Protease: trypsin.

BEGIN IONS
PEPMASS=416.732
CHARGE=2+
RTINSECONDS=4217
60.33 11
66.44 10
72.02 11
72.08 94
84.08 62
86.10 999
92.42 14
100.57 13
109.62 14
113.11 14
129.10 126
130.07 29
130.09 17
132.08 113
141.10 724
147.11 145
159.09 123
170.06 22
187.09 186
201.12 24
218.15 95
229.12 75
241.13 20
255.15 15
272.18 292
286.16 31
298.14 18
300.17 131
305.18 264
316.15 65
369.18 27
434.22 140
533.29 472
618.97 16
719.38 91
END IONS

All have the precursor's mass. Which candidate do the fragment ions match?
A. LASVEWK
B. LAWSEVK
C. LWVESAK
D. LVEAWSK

Chosen: C (LWVESAK). For the b and y ions, the match counts are 2 for A, 2 for B, 7 for C and 2 for D.

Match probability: 99%
Annotation:
mz,ion
72.08,imm(V)
84.08,imm(K-17)
86.10,imm(L/I)
129.10,y1-18
130.09,y1-17
147.11,y1
159.09,imm(W)
201.12,y2-17
218.15,y2
229.12,VE internal
272.18,a2
286.16,WV internal
298.14,VES-18 internal
300.17,b2
305.18,y3
316.15,VES internal
434.22,y4
533.29,y5
719.38,y6